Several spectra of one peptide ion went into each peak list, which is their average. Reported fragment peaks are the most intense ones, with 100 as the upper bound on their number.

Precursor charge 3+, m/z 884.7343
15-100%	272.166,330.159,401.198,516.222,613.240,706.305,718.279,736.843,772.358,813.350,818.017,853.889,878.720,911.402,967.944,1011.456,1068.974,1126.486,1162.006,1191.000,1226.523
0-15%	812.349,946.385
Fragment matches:
y2	272.166
y6	706.305
y13^2+	736.843
y14^2+	772.358
y15^2+	853.889
y16^2+	911.402
y17^2+	967.944
y18^2+	1011.456
y19^2+	1068.974
y20^2+	1126.486
y21^2+	1162.006
y22^2+	1226.523
y22^3+	818.017
b3	330.159
b4	401.198
b5	516.222
b7	718.279
b9	946.385
b22^2+	1191.000
b6-H2O	613.240
b8-H2O	813.350
precursor-H2O^3+	878.720
First choice: SIEADDSLDYAANLSHMLGFDDPR, probability 0.99
Formula: C113H170N30O42S
Calculated monoisotopic mass: 2651.1810 Da
Intensity explained: 98%
Cleavages seen: 12 of 23
Residues the ladder does not order: S1-I2, A12-L18, G19-D22, P23-R24

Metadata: Sample organism: Zea mays. Fragmentation used: CID.